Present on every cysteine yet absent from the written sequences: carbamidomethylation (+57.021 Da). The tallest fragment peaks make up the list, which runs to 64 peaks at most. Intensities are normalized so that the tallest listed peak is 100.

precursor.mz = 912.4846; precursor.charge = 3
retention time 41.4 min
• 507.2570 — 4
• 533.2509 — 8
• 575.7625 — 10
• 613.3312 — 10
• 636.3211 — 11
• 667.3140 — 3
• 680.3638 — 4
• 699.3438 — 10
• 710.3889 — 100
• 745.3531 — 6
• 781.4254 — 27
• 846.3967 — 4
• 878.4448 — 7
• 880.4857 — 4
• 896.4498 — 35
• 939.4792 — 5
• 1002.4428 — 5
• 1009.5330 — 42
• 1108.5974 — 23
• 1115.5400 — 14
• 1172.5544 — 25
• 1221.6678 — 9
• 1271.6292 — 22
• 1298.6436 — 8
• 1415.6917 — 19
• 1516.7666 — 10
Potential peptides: {"FAPDQSVEQLGVSGVLVLDAPPSGPAGK": "fairly high"}
Modified residues: none
Calculated monoisotopic mass: 2734.4178 Da
Precursor mass error: +5.2 ppm
Backbone bonds with an ion: 13 of 27
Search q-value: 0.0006
Precursor neutral mass: 2734.432 Da
Order not fixed by the main ion series: F1-V7, E8-Q9, S13-G14, P22-K28
What each peak is: y7+ 613.3312, y8+ 710.3889, y9+ 781.4254, y10+ 896.4498, y11+ 1009.5330, y12+ 1108.5974, y13+ 1221.6678, b7+ 745.3531, b9+ 1002.4428, b10+ 1115.5400, b11+ 1172.5544, b12+ 1271.6292, b14+ 1415.6917, y10-H2O+ 878.4448, PPSGPA internal 507.2570

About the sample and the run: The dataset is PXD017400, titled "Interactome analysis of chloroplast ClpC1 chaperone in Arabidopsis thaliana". This one is from Arabidopsis thaliana. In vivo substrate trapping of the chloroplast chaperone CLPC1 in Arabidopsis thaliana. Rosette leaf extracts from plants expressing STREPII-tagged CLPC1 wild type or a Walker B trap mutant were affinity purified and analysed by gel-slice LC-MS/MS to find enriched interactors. Protease: trypsin. Spectra from Q Exactive.